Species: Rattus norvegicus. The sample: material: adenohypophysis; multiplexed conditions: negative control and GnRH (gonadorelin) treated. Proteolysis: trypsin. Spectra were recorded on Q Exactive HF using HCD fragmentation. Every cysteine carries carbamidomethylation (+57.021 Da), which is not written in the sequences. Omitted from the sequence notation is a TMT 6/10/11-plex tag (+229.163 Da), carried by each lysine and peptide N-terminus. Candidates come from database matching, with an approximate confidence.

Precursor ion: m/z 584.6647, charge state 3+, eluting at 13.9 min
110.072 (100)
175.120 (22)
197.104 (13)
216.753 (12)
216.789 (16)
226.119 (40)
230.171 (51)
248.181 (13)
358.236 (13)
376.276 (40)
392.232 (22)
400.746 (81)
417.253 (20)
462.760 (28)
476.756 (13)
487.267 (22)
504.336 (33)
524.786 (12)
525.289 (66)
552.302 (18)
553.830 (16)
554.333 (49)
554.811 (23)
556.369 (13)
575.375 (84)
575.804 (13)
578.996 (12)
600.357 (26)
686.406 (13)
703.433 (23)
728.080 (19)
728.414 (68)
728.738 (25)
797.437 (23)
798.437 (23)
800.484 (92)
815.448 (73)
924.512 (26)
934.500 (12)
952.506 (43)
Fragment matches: 110.072 is immonium H | 226.119 is int. PQ | 230.171 is tag ion | 376.276 is y1 | 392.232 is y5-NH3++ | 400.746 is y5++ | 476.756 is b6++ | 487.267 is b2 | 504.336 is y2 | 525.289 is b7++ | 575.375 is y3 | 578.996 is precursor-NH3+++ | 600.357 is b3 | 686.406 is y4-NH3 | 703.433 is y4 | 728.414 is b4 | 797.437 is b5-H2O | 798.437 is b5-H2O isotope | 800.484 is y5 | 815.448 is b5 | 924.512 is a6 | 934.500 is b6-H2O | 952.506 is b6
Possible peptides:
1. QEIQSHPQAQK | high
Mods: only the fixed ones; Calculated monoisotopic mass: 1750.9732 Da; Precursor mass error: -0.5 ppm; Intensity explained: 75%; Protein: XPC complex subunit, DNA damage recognition and repair factor (Xpc, D4A3D8); Protein positions: 492-502; Taxon: Rattus norvegicus; Precursor neutral mass: 1750.972 Da; Order not fixed by the main ion series: Q1-E2